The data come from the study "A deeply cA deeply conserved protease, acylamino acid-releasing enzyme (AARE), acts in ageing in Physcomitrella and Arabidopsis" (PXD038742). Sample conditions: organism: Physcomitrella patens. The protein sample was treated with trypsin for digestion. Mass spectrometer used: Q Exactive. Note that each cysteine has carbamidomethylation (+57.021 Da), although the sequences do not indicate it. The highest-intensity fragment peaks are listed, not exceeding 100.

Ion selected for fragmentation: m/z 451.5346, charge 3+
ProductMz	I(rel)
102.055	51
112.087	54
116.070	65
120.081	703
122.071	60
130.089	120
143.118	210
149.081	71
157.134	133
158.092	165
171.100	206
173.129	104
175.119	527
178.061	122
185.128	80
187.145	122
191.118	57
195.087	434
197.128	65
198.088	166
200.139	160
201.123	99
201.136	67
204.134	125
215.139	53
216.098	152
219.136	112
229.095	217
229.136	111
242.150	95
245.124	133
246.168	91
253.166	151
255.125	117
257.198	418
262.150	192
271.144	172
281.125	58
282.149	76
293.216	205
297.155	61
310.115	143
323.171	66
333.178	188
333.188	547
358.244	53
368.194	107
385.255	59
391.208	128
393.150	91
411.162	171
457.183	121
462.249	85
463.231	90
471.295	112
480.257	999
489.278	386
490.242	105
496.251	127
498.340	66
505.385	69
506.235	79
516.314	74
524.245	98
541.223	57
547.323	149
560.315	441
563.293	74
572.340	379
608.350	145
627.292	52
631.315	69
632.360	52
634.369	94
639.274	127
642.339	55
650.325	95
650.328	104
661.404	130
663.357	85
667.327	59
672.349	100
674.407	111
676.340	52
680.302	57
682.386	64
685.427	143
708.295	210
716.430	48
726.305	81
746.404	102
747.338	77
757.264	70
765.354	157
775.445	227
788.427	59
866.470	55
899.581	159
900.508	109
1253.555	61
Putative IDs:
#1 GHDTIDSM[Oxidation]FASR	confident, 99%
Formula: C55H85N17O21S | Error: -0.5 ppm | Share of listed intensity explained: 38% | Bond coverage: 10 of 11 | Precursor neutral mass: 1351.582 Da | Order not fixed by the main ion series: G1-H2
Annotation:
112.087 imm. R-NH3
120.081 imm. F
158.092 y1-NH3
175.119 y1
195.087 b2
245.124 y2-NH3
262.150 y2
310.115 b3
333.188 y3
393.150 b4-H2O
411.162 b4
462.249 y4-H2O
463.231 y4-NH3
480.257 y4
496.251 a5
506.235 b5-H2O
524.245 b5
563.293 y5-CH4SO
627.292 y5
639.274 b6
650.325 y6-CH4SO
708.295 b7-H2O
726.305 b7
765.354 y7-CH4SO
Looks chimeric with: GSAITGPIGK, 2+, precursor 450.76. Ions: y2 204.134, b3 216.098, y5 471.295, y6 572.340, y7 685.427